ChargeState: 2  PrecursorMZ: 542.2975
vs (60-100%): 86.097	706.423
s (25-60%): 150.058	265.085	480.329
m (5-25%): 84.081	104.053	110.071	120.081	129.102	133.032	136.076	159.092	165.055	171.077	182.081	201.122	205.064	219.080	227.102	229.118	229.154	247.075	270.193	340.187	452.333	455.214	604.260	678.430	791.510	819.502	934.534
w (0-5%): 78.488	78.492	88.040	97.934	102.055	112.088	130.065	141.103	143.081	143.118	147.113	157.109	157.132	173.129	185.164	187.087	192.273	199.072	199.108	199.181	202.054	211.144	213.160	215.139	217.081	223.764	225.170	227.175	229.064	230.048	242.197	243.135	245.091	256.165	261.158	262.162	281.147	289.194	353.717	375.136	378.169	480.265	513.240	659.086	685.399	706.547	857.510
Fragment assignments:
86.097 imm L/I
88.040 imm D
102.055 imm E
104.053 imm M
112.088 imm R-NH3
150.058 y1
199.108 internal PE-CO
201.122 internal ID-CO
211.144 internal IP
215.139 internal EI-CO
227.102 internal PE
229.118 internal ID
242.197 a2
243.135 internal EI
247.075 y2-H2O
265.085 y2
270.193 b2
289.194 b5++
340.187 internal LPE
353.717 b6++
378.169 y3
452.333 a4
455.214 internal PEID
480.329 b4
604.260 y5
678.430 a6
706.423 b6
791.510 a7
819.502 b7
934.534 b8
ID: RIPLPEIDM, probability 99%
Formula: C48H82N12O14S; Mass error: +1.0 ppm; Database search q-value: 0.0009; Protein: Mitochondrial-processing peptidase subunit beta (NEMVEDRAFT_v1g168160, A7S9Y6); Protein's organism: Nematostella vectensis; Neutral mass: 1082.580 Da; Peptide ends: one end was not made by the enzyme

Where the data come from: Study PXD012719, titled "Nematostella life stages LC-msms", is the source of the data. In terms of species, the sample is from Nematostella vectensis. The digesting enzyme was trypsin. Spectra were acquired by HCD fragmentation; the instrument was Q Exactive.